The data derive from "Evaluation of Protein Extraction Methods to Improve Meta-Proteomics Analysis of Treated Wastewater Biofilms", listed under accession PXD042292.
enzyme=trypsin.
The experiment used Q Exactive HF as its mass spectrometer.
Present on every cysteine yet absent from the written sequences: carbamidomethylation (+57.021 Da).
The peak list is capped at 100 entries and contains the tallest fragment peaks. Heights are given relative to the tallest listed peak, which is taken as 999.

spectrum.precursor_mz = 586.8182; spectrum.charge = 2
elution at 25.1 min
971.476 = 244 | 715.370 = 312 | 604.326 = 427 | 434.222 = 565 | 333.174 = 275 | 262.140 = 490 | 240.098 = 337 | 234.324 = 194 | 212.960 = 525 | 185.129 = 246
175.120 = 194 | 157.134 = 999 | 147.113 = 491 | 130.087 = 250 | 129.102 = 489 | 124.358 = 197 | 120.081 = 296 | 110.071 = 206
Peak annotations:
129.10 → y1-H2O
130.09 → y1-NH3
147.11 → y1
157.13 → a2
185.13 → b2
262.14 → y2
333.17 → y3
434.22 → y4
604.33 → y6
715.37 → y7-NH3
971.48 → y9-NH3
Match: ALQQQGLTADK
Certainty: 99%
Next best: -
Modified residues: none
Molecular formula: C49H85N15O18
Monoisotopic mass: 1171.6197 Da
Precursor mass error: +1.8 ppm
Intensity explained: 71%
Bonds covered: 6 of 10
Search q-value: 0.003
Protein's organism: Staphylococcus aureus
Measured neutral mass: 1171.622 Da
Residues the ladder does not order: A1-L2, G6-L7